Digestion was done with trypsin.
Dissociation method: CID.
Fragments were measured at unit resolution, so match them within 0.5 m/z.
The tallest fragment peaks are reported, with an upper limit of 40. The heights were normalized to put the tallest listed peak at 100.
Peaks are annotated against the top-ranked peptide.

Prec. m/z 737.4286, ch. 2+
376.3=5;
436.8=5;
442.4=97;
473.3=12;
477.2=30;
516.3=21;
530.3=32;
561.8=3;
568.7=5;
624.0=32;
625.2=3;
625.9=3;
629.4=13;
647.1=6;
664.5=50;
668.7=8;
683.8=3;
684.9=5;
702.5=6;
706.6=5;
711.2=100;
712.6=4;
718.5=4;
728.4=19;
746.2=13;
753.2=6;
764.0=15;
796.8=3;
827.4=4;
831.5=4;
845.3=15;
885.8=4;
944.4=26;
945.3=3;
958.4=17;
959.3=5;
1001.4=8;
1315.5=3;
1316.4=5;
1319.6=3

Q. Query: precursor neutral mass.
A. Taking the proton mass 1.00728 off the m/z and then multiplying by 2 gives 1472.843 Da.

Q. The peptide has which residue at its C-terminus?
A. Lysine, i.e. K.

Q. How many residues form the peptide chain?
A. Peptide length = 11 residues.

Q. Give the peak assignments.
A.
376.3,y1
473.3,y2
530.3,y3
629.4,y4
958.4,y7
516.3,b4
647.1,b5
746.2,b6
845.3,b7
944.4,b8
1001.4,b9
945.3,b8 13C
959.3,y7 13C

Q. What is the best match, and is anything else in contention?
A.
1. [TMT6plex]-GGGDMVVVGPK[TMT6plex]: 99%

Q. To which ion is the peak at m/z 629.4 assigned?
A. It is y4 at m/z 629.4: the last 4 residues (VGPK), charge 1+.